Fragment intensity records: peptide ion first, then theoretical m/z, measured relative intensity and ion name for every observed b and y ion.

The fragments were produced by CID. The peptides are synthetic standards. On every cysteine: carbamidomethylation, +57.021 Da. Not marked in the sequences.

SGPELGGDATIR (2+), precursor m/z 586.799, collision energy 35
175.119 <1> <y_1+>
242.114 <7> <b_3+>
288.203 <3> <y_2+>
316.672 <1> <y_6++>
345.182 <1> <y_7++>
371.156 <12> <b_4+>
389.251 <5> <y_3+>
460.288 <5> <y_4+>
466.246 <15> <y_9++>
484.240 <35> <b_5+>
514.772 <52> <y_10++>
541.262 <10> <b_6+>
543.283 <5> <y_11++>
575.315 <5> <y_5+>
598.283 <1> <b_7+>
632.336 <21> <y_6+>
689.358 <100> <y_7+>
713.310 <3> <b_8+>
784.347 <3> <b_9+>
802.442 <24> <y_8+>
885.395 <1> <b_10+>
931.484 <31> <y_9+>
998.479 <2> <b_11+>
1028.537 <1> <y_10+>
1085.559 <1> <y_11+>

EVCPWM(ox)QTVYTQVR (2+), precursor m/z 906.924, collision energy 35
274.187 <1> <y_2+>
389.149 <4> <b_3+>
402.246 <6> <y_3+>
433.740 <1> <y_7++>
486.202 <1> <b_4+>
503.294 <21> <y_4+>
571.287 <1> <y_9++>
664.327 <2> <y_10++>
666.357 <53> <y_5+>
672.281 <1> <b_5+>
712.853 <78> <y_11++>
765.425 <11> <y_6+>
792.869 <100> <y_12++>
819.316 <3> <b_6+>
842.403 <2> <y_13++>
866.473 <17> <y_7+>
947.375 <2> <b_7+>
994.532 <16> <y_8+>
1048.423 <3> <b_8+>
1141.567 <10> <y_9+>
1147.491 <8> <b_9+>
1310.554 <5> <b_10+>
1327.646 <2> <y_10+>
1411.602 <2> <b_11+>
1424.699 <28> <y_11+>
1539.661 <1> <b_12+>
1584.730 <1> <y_12+>
1638.729 <2> <b_13+>
1683.798 <1> <y_13+>

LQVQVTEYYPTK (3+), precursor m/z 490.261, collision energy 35
147.113 <1> <y_1+>
173.110 <15> <y_3++>
242.150 <22> <b_2+>
248.160 <2> <y_2+>
336.174 <18> <y_5++>
341.218 <15> <b_3+>
345.213 <17> <y_3+>
400.695 <17> <y_6++>
451.219 <56> <y_7++>
469.277 <56> <b_4+>
500.753 <6> <y_8++>
508.277 <33> <y_4+>
564.782 <10> <y_9++>
568.345 <95> <b_5+>
614.316 <54> <y_10++>
669.393 <25> <b_6+>
671.340 <100> <y_5+>
678.346 <14> <y_11++>
798.436 <27> <b_7+>
800.383 <75> <y_6+>
901.430 <18> <y_7+>
961.499 <19> <b_8+>
1000.499 <1> <y_8+>
1124.562 <1> <b_9+>
1227.626 <1> <y_10+>

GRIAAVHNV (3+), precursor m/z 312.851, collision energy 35
107.569 <1> <b_2++>
118.086 <4> <y_1+>
164.111 <1> <b_3++>
185.098 <2> <y_3++>
199.629 <36> <b_4++>
214.130 <4> <b_2+>
232.129 <1> <y_2+>
235.148 <82> <b_5++>
270.150 <65> <y_5++>
284.682 <18> <b_6++>
305.669 <5> <y_6++>
327.214 <27> <b_3+>
353.211 <3> <b_7++>
362.211 <2> <y_7++>
369.188 <23> <y_3+>
398.251 <35> <b_4+>
410.233 <100> <b_8++>
440.262 <2> <y_8++>
468.257 <75> <y_4+>
469.288 <33> <b_5+>
539.294 <81> <y_5+>
610.331 <1> <y_6+>
723.415 <1> <y_7+>

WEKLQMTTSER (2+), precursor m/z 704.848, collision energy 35
297.148 <1> <y_5++>
304.162 <2> <y_2+>
316.129 <18> <b_2+>
343.187 <1> <b_5++>
391.194 <6> <y_3+>
444.224 <100> <b_3+>
459.231 <4> <b_7++>
483.240 <2> <y_8++>
492.241 <12> <y_4+>
509.755 <1> <b_8++>
547.287 <43> <y_9++>
553.271 <3> <b_9++>
557.308 <66> <b_4+>
593.289 <22> <y_5+>
611.808 <12> <y_10++>
617.792 <3> <b_10++>
685.367 <15> <b_5+>
724.329 <36> <y_6+>
816.407 <5> <b_6+>
852.388 <74> <y_7+>
917.455 <3> <b_7+>
965.472 <64> <y_8+>
1018.503 <2> <b_8+>
1093.567 <13> <y_9+>
1105.535 <3> <b_9+>
1222.610 <2> <y_10+>
1234.577 <4> <b_10+>

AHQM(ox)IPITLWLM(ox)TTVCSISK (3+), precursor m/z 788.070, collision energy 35
234.145 <5> <y_2+>
337.162 <1> <b_3+>
347.184 <7> <y_6++>
347.229 <7> <y_3+>
347.671 <7> <b_6++>
404.213 <4> <b_7++>
434.261 <21> <y_4+>
448.231 <2> <y_8++>
454.737 <11> <b_8++>
484.197 <4> <b_4+>
511.279 <12> <b_9++>
521.749 <7> <y_9++>
578.291 <17> <y_10++>
594.292 <37> <y_5+>
597.281 <14> <b_5+>
604.318 <64> <b_10++>
660.860 <58> <b_11++>
671.331 <28> <y_11++>
693.360 <47> <y_6+>
694.334 <12> <b_6+>
734.378 <43> <b_12++>
778.397 <100> <y_13++>
794.408 <14> <y_7+>
807.418 <7> <b_7+>
834.939 <3> <y_14++>
835.426 <18> <b_14++>
883.465 <15> <y_15++>
884.960 <26> <b_15++>
895.455 <27> <y_8+>
908.466 <9> <b_8+>
1013.525 <7> <y_17++>
1021.550 <29> <b_9+>
1042.491 <67> <y_9+>
1065.033 <42> <b_18++>
1077.554 <5> <y_18++>
1108.549 <17> <b_19++>
1146.083 <2> <y_19++>
1155.575 <13> <y_10+>
1207.629 <7> <b_10+>
1320.713 <5> <b_11+>
1341.654 <5> <y_11+>
1454.738 <3> <y_12+>
1467.749 <1> <b_12+>

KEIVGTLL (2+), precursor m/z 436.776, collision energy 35
132.102 <14> <y_1+>
245.186 <19> <y_2+>
258.145 <2> <b_2+>
314.687 <1> <b_6++>
346.234 <3> <y_3+>
371.229 <43> <b_3+>
403.255 <45> <y_4+>
470.297 <61> <b_4+>
502.324 <23> <y_5+>
527.319 <4> <b_5+>
615.408 <3> <y_6+>
628.366 <28> <b_6+>
741.451 <100> <b_7+>
744.450 <1> <y_7+>

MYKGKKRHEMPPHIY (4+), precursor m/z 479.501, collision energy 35
182.081 <10> <y_1+>
203.446 <1> <b_5+++>
212.107 <2> <b_3++>
246.144 <1> <b_6+++>
265.142 <1> <y_4++>
295.111 <9> <b_2+>
295.165 <9> <y_2+>
298.178 <1> <b_7+++>
304.665 <1> <b_5++>
313.668 <4> <y_5++>
341.829 <1> <y_8+++>
343.864 <3> <b_8+++>
379.189 <1> <y_6++>
386.878 <3> <b_9+++>
430.558 <22> <b_10+++>
432.224 <2> <y_3+>
436.561 <5> <y_10+++>
446.763 <3> <b_7++>
462.909 <6> <b_11+++>
495.260 <6> <b_12+++>
498.266 <5> <y_12+++>
512.239 <1> <y_8++>
515.292 <6> <b_8++>
529.277 <3> <y_4+>
540.947 <100> <b_13+++>
540.965 <100> <y_13+++>
578.641 <31> <b_14+++>
579.814 <14> <b_9++>
590.290 <2> <y_9++>
595.319 <56> <y_14+++>
608.323 <2> <b_5+>
626.330 <15> <y_5+>
645.334 <6> <b_10++>
654.338 <7> <y_10++>
693.860 <1> <b_11++>
718.385 <1> <y_11++>
736.417 <1> <b_6+>
742.387 <5> <b_12++>
746.896 <4> <y_12++>
757.370 <1> <y_6+>
810.916 <11> <b_13++>
810.943 <11> <y_13++>
867.458 <1> <b_14++>
886.413 <1> <y_7+>
892.475 <1> <y_14++>
892.519 <1> <b_7+>
1023.472 <1> <y_8+>
1029.578 <1> <b_8+>
1158.620 <1> <b_9+>
1179.573 <1> <y_9+>
1289.661 <1> <b_10+>

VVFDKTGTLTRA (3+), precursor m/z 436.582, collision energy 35
174.106 <1> <y_3++>
199.144 <47> <b_2+>
230.648 <1> <y_4++>
246.156 <1> <y_2+>
281.171 <1> <y_5++>
295.171 <1> <b_5++>
309.682 <1> <y_6++>
345.695 <1> <b_6++>
346.213 <2> <b_3+>
347.204 <3> <y_3+>
360.206 <1> <y_7++>
374.205 <1> <b_7++>
424.729 <6> <b_8++>
460.288 <3> <y_4+>
461.239 <1> <b_4+>
481.767 <14> <y_9++>
531.795 <1> <b_10++>
555.301 <100> <y_10++>
561.336 <1> <y_5+>
589.334 <1> <b_5+>
604.835 <14> <y_11++>
609.846 <1> <b_11++>
618.357 <1> <y_6+>
690.382 <1> <b_6+>
719.405 <1> <y_7+>
747.404 <1> <b_7+>
847.500 <1> <y_8+>
848.451 <1> <b_8+>
961.535 <1> <b_9+>
962.527 <1> <y_9+>

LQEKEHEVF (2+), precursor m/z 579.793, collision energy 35
166.086 <1> <y_1+>
242.150 <15> <b_2+>
265.155 <6> <y_2+>
266.132 <1> <y_4++>
314.669 <1> <b_5++>
330.653 <1> <y_5++>
371.193 <5> <b_3+>
383.198 <2> <b_6++>
394.197 <2> <y_3+>
447.719 <29> <b_7++>
459.222 <1> <y_7++>
497.254 <100> <b_8++>
499.287 <2> <b_4+>
523.251 <4> <y_8++>
531.256 <4> <y_4+>
628.330 <3> <b_5+>
660.299 <1> <y_5+>
765.389 <7> <b_6+>
788.394 <5> <y_6+>
894.432 <13> <b_7+>
917.436 <16> <y_7+>
993.500 <2> <b_8+>
1045.495 <1> <y_8+>

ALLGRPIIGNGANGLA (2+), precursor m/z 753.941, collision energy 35
260.160 <1> <y_3+>
298.213 <1> <b_3+>
355.234 <1> <b_4+>
374.203 <1> <y_4+>
445.241 <1> <y_5+>
446.292 <1> <b_9++>
502.262 <2> <y_6+>
503.314 <1> <b_10++>
511.335 <6> <b_5+>
567.343 <4> <b_12++>
605.339 <3> <y_13++>
608.388 <4> <b_6+>
616.305 <6> <y_7+>
624.365 <7> <b_13++>
652.875 <33> <b_14++>
661.881 <5> <y_14++>
673.326 <24> <y_8+>
709.417 <100> <b_15++>
718.423 <18> <y_15++>
721.472 <41> <b_7+>
786.410 <7> <y_9+>
834.556 <15> <b_8+>
891.577 <5> <b_9+>
899.495 <3> <y_10+>
996.547 <6> <y_11+>
1005.620 <4> <b_10+>
1062.642 <1> <b_11+>
1133.679 <3> <b_12+>
1152.648 <1> <y_12+>
1209.670 <3> <y_13+>
1247.722 <1> <b_13+>
1304.743 <2> <b_14+>
1322.754 <1> <y_14+>
1417.827 <1> <b_15+>
1435.838 <1> <y_15+>